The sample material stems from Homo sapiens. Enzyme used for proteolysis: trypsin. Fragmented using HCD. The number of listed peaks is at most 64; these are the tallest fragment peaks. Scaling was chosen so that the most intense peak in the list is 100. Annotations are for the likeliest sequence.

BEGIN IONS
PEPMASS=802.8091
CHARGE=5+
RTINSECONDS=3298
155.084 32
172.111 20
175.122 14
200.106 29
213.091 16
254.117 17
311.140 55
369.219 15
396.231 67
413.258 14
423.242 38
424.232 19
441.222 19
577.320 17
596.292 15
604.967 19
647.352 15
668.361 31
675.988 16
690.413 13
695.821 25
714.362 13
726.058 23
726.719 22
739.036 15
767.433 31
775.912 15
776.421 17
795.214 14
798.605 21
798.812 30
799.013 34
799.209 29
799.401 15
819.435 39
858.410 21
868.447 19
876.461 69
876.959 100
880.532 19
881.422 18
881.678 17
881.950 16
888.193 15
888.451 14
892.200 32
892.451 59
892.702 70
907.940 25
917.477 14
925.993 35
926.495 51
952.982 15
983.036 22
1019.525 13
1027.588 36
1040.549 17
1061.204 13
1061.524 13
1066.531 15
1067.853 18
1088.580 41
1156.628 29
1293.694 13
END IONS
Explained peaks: 172.111 a2 | 175.122 y1 | 200.106 b2 | 254.117 b3-17 | 311.140 b4-17 | 369.219 internal PGIT | 423.242 b5-18 | 441.222 y3 | 577.320 b7-18 | 647.352 y10^2+ | 668.361 y5 | 690.413 b8-18 | 726.058 y19^3+ | 767.433 y6 | 775.912 y13^2+ | 819.435 y14^2+ | 876.461 y15^2+ | 876.959 y15^2+ 13C | 917.477 y16-17^2+ | 925.993 y16^2+ | 926.495 y16^2+ 13C | 1027.588 y8 | 1088.580 y19^2+ | 1156.628 y9 | 1293.694 y10
Suggested sequence: QAAGIPGITPTEEK(+42.01)DGNLPDIVNSGSLHEFLVNLHER [fairly confident, 90%]
PTMs: acetylation on K14; Precursor mass error: -2.2 ppm; Organism: Homo sapiens; Order not fixed by the main ion series: Q1-A2, A3-L18, P19-I21, G25-L27, F30-L31, N33-L34, H35-E36